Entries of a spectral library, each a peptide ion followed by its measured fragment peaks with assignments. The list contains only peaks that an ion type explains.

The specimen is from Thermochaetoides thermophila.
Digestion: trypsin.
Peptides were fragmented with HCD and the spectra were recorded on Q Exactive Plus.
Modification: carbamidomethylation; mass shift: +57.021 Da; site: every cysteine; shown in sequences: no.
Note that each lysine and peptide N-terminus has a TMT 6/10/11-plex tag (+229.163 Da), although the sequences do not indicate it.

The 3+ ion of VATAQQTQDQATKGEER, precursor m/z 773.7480
175.118	36	y1
230.169	76	cleaved tag
301.243	19	a1
304.160	42	y2
329.238	35	b1
400.272	25	b2
490.224	16	y4
501.322	22	b3
510.290	10	y7 2+
565.804	19	y8-NH3 2+
572.357	29	b4
574.315	100	y8 2+
695.857	9	y10 2+
700.414	33	b5
767.742	37	p-H2O 3+
768.074	93	p-NH3 3+
828.475	22	b6
931.499	13	y6-NH3
960.482	19	y15 2+
960.981	31	y15 2+ 13C
987.493	9	y16-NH3 2+
996.000	70	y16 2+
1002.533	10	y7-NH3
1008.536	44	b15 2+
1019.565	11	y7
1073.048	38	b16 2+
1147.620	16	y8
1172.609	56	b9
1262.642	13	y9
1390.699	9	y10
How sure: very strong, 99%